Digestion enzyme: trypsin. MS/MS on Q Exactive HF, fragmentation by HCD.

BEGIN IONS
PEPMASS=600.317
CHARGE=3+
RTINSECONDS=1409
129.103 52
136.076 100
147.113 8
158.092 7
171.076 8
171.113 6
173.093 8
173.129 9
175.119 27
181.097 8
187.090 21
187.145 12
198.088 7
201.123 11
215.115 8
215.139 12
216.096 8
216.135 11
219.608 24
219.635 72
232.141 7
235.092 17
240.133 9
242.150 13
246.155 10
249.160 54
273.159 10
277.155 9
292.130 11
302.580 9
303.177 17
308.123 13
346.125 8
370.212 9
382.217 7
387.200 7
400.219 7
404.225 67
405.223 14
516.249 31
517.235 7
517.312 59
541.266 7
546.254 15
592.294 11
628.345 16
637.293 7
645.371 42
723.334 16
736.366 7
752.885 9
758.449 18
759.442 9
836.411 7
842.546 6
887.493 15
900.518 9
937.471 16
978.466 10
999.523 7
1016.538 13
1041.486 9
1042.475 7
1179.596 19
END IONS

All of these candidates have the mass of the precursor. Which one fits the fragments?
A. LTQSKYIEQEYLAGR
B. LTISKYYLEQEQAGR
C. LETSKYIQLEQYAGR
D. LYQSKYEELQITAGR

D - LYQSKYEELQITAGR. b and y ions with a match: 5 for A, 5 for B, 5 for C and 12 for D.

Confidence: confident
Assignments:
ion	m/z
y1+	175.119
y2+	232.141
y3+	303.177
y4+	404.225
y5+	517.312
y6+	645.371
y7+	758.449
y8+	887.493
y9+	1016.538
y10+	1179.596
b2+	277.155
b8+	1041.486
y1-NH3+	158.092
y2-NH3+	215.115
y6-NH3+	628.345
y9-NH3+	999.523
y13-H2O++	752.885
b3-H2O+	387.200
a2+	249.160
int. TA	173.093
int. IT-CO	187.145
int. QS-H2O	198.088
int. IT	215.139
int. QS	216.096
int. SK	216.135
int. LQ	242.150
int. YQ	292.130
Y immonium	136.076